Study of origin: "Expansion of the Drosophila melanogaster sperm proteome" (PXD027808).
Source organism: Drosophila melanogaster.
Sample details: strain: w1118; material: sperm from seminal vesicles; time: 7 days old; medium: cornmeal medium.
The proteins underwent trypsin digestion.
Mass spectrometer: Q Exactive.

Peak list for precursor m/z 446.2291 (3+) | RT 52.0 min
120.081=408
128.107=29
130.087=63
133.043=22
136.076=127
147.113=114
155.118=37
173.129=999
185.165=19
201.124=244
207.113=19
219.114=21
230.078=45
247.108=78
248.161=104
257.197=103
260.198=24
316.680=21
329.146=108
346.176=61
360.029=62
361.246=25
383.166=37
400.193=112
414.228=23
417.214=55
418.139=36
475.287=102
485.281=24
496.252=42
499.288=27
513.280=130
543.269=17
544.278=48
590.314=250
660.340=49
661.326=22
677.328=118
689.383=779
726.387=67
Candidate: QRDLFC(cam)EQLK [99%]
Modifications: carbamidomethylation on C6; Mass error: +3.7 ppm; Explained intensity: 26%; Bonds covered: 5 of 9; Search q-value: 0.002
Assigned peaks:
F immonium: 120.081
y1-NH3: 130.087
C(cam) immonium: 133.043
y1: 147.113
y2: 260.198
b3-NH3: 383.166
b3: 400.193
internal-C(cam)EQ: 418.139
a4: 485.281
b4-NH3: 496.252
y4-H2O: 499.288
b4: 513.280
b5: 660.340
y5: 677.328